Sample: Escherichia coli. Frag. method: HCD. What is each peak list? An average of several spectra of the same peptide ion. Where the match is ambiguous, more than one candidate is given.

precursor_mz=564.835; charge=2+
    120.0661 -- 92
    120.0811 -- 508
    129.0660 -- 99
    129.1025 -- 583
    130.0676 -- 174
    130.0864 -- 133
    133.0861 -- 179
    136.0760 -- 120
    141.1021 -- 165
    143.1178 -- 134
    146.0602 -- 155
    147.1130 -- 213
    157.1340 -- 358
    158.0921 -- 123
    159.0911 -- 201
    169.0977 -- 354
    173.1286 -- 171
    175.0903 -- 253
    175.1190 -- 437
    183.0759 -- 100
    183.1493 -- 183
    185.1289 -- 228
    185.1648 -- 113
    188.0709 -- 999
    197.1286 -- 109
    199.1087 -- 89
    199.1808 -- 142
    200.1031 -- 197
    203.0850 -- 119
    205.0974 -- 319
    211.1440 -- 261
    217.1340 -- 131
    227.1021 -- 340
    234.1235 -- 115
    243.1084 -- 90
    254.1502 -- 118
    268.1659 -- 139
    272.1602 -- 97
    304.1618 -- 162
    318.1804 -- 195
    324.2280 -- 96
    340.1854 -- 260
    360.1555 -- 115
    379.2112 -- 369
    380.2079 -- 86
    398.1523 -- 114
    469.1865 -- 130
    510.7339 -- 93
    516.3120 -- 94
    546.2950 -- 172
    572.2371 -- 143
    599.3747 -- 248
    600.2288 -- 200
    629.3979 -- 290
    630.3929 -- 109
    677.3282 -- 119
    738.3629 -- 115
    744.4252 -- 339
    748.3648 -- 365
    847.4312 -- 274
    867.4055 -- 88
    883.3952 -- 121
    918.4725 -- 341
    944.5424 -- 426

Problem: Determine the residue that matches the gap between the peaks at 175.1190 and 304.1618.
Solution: The spacing comes out at 129.0428. That corresponds to glutamate (E), residue mass 129.0426.

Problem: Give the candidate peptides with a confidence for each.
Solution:
1) ALSIDLLVER 99%

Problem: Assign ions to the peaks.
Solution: [(175.1190, "y1 +R"), (304.1618, "y2 +E"), (516.3120, "y4 +LV"), (629.3979, "y5 +L"), (744.4252, "y6 +D"), (944.5424, "y8 +SI"), (185.1289, "b2 +AL"), (272.1602, "b3 +S"), (158.0921, "y1-NH3"), (254.1502, "b3-H2O"), (157.1340, "a2"), (630.3929, "y5 iso1")]